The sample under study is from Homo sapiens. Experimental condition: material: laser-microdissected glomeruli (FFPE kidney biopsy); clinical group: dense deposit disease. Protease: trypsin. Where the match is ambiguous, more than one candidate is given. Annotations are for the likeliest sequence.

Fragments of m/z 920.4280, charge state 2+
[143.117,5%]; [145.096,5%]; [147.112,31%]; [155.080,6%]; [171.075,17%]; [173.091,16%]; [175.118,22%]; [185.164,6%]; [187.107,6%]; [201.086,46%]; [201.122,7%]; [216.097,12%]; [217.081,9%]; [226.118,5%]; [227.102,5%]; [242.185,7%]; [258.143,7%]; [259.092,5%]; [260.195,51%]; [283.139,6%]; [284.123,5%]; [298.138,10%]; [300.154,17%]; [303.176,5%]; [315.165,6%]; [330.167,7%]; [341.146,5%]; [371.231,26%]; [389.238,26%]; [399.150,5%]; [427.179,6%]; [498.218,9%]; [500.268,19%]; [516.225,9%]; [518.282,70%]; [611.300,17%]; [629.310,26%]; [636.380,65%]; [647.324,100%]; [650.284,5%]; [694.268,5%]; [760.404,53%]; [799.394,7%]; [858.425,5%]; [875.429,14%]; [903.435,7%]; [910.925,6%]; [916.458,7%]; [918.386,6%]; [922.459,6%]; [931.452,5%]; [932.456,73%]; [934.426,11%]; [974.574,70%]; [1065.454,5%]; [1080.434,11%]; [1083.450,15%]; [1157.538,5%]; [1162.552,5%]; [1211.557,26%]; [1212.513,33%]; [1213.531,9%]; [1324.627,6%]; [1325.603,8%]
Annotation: 147.112 -> y1; 260.195 -> y2; 389.238 -> y3; 518.282 -> y4; 647.324 -> y5; 760.404 -> y6; 875.429 -> y7; 932.456 -> y8; 1083.450 -> y9; 1211.557 -> y10; 1324.627 -> y11; 201.086 -> b2; 300.154 -> b3; 516.225 -> b5; 629.310 -> b6; 1080.434 -> b10; 242.185 -> y2-H2O; 371.231 -> y3-H2O; 500.268 -> y4-H2O; 1065.454 -> y9-H2O; 498.218 -> b5-H2O; 611.300 -> b6-H2O; 173.091 -> a2; 187.107 -> internal-VS; 217.081 -> internal-SE; 259.092 -> internal-EE; 330.167 -> internal-SEL
Possible peptides:
#1 AEVSELKC(triox)GDLEEELK | very likely
Mods: trioxidation on C8
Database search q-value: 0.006
Protein match: Tropomyosin alpha-4 chain (TPM4, P67936)
Position in protein: 147-162
Measured neutral mass: 1838.841 Da